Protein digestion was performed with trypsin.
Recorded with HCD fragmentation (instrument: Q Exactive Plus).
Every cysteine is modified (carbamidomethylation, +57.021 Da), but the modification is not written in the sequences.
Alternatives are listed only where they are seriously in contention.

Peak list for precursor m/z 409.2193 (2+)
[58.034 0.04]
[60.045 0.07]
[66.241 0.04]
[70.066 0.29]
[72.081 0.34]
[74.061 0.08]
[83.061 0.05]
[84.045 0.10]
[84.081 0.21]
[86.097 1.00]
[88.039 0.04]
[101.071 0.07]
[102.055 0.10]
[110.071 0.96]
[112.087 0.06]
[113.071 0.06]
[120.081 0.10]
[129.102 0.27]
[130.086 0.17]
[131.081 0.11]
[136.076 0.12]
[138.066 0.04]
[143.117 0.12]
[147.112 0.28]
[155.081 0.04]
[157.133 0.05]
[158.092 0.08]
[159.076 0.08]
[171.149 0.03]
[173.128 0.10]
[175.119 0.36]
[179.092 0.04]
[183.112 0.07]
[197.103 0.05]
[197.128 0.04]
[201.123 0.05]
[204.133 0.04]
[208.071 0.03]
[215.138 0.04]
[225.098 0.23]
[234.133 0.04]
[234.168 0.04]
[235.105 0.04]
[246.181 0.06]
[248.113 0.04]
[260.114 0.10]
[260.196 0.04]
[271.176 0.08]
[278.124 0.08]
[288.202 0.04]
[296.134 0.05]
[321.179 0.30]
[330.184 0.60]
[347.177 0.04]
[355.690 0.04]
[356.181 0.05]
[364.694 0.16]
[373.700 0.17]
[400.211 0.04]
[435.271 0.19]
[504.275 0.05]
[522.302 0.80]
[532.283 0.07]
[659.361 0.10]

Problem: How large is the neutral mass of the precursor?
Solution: The value is 816.424 Da, the product of (m/z − 1.00728) and 2.

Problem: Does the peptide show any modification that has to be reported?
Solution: Negative.

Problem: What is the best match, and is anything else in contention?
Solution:
  ASHSFLR, 99%

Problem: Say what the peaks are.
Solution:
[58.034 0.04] unknown
[60.045 0.07] imm S
[66.241 0.04] unknown
[70.066 0.29] unknown
[72.081 0.34] unknown
[74.061 0.08] unknown
[83.061 0.05] unknown
[84.045 0.10] unknown
[84.081 0.21] unknown
[86.097 1.00] imm L/I
[88.039 0.04] unknown
[101.071 0.07] unknown
[102.055 0.10] unknown
[110.071 0.96] imm H
[112.087 0.06] imm R-NH3
[113.071 0.06] unknown
[120.081 0.10] imm F
[129.102 0.27] unknown
[130.086 0.17] unknown
[131.081 0.11] a2
[136.076 0.12] unknown
[138.066 0.04] unknown
[143.117 0.12] unknown
[147.112 0.28] unknown
[155.081 0.04] unknown
[157.133 0.05] unknown
[158.092 0.08] y1-NH3
[159.076 0.08] b2
[171.149 0.03] unknown
[173.128 0.10] unknown
[175.119 0.36] y1
[179.092 0.04] unknown
[183.112 0.07] unknown
[197.103 0.05] SH-CO internal
[197.128 0.04] unknown
[201.123 0.05] unknown
[204.133 0.04] unknown
[208.071 0.03] unknown
[215.138 0.04] unknown
[225.098 0.23] SH internal
[234.133 0.04] unknown
[234.168 0.04] unknown
[235.105 0.04] SF internal
[246.181 0.06] unknown
[248.113 0.04] unknown
[260.114 0.10] unknown
[260.196 0.04] unknown
[271.176 0.08] y2-NH3
[278.124 0.08] b3-H2O
[288.202 0.04] y2
[296.134 0.05] b3
[321.179 0.30] y5-H2O²⁺
[330.184 0.60] y5²⁺
[347.177 0.04] unknown
[355.690 0.04] unknown
[356.181 0.05] unknown
[364.694 0.16] y6-H2O²⁺
[373.700 0.17] y6²⁺
[400.211 0.04] p-H2O²⁺
[435.271 0.19] y3
[504.275 0.05] unknown
[522.302 0.80] y4
[532.283 0.07] unknown
[659.361 0.10] y5

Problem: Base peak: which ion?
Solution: The peak at m/z 86.097 is imm L/I: the immonium ion of leucine or isoleucine.

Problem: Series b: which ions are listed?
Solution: b2 and b3.